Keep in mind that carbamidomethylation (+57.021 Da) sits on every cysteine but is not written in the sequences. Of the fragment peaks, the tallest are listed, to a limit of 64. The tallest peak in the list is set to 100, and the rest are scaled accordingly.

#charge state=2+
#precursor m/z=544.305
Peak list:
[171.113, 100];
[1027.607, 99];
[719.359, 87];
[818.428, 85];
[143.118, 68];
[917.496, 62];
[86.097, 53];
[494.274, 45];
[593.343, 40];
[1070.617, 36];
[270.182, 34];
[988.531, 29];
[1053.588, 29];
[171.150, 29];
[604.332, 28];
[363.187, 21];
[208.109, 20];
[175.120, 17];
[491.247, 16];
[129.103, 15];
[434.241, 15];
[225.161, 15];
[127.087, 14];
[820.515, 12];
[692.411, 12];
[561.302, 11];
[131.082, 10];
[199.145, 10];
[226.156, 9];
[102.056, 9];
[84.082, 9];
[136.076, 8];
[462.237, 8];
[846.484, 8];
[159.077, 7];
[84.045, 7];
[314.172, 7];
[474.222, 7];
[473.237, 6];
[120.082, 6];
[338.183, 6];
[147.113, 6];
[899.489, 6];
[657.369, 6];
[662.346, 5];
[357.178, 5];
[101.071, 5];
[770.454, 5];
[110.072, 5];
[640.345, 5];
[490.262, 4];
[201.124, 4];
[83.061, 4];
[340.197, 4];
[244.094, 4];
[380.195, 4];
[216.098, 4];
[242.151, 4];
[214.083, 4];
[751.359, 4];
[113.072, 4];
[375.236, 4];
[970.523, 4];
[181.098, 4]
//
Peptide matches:
1) VAVVDIQSEK	99%
Mods: none; Calculated monoisotopic mass: 1086.5921 Da; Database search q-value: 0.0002; Precursor neutral mass: 1086.595 Da
Fragment assignments: y1 (147.11), y3 (363.19), y4 (491.25), y5 (604.33), y6 (719.36), y7 (818.43), y8 (917.50), y9 (988.53), b2 (171.11), b3 (270.18), y1-18 (129.10), y4-18 (473.24), y4-17 (474.22), y8-18 (899.49), y9-18 (970.52), a2 (143.12), int. VV-28 (171.15), int. VV (199.15), int. QS (216.10), int. IQ (242.15), int. VVD (314.17), int. DIQ (357.18), immonium E-18 (84.05), immonium K-17 (84.08), immonium L/I (86.10), immonium Q (101.07), immonium E (102.06)

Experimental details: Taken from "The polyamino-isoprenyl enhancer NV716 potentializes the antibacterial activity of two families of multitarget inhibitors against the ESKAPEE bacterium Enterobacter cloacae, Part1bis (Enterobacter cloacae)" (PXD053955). The sample was sourced from Enterobacter cloacae. Recorded for this sample: strain: ATCC 23355; material: cell lysate; extract: streptavidin enrichment of click-labelled proteins. The digest was prepared with trypsin. Tandem mass spectra were obtained on Q Exactive Plus. These are deconvoluted peaks, so an ion of higher charge, the precursor included, can appear at its 1+ m/z.